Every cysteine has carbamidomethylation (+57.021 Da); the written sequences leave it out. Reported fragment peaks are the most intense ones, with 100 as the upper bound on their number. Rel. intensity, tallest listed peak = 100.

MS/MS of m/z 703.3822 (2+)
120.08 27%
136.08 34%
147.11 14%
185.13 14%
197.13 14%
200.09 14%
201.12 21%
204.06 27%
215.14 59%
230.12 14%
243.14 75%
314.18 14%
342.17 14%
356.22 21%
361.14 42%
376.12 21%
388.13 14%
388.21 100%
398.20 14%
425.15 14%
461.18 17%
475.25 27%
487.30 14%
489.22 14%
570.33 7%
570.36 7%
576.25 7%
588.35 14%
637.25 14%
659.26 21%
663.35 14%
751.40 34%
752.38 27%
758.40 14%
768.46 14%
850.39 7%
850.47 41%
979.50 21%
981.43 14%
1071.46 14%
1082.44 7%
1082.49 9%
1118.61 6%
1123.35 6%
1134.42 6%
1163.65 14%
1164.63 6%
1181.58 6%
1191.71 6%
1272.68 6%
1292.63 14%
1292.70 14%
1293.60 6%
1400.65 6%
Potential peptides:
- LELAEVYLSPSGK (99%)
Modified residues: none
Theoretical neutral mass: 1404.7500 Da
Backbone bonds with an ion: 10 of 12
Ions assigned:
y1 147.11
y4 388.21
y5 475.25
y6 588.35
y7 751.40
y8 850.47
y9 979.50
y11 1163.65
y12 1292.70
b2 243.14
b3 356.22
y6-H2O 570.33
a2 215.14
int LS 201.12
Imm-Y 136.08

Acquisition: Sampled organism(s): Cicer arietinum. The sample: material: seed; extract: TiO2 phosphopeptide enrichment. Digestion of the proteins employed trypsin. Mass spectrometer used: TripleTOF 6600.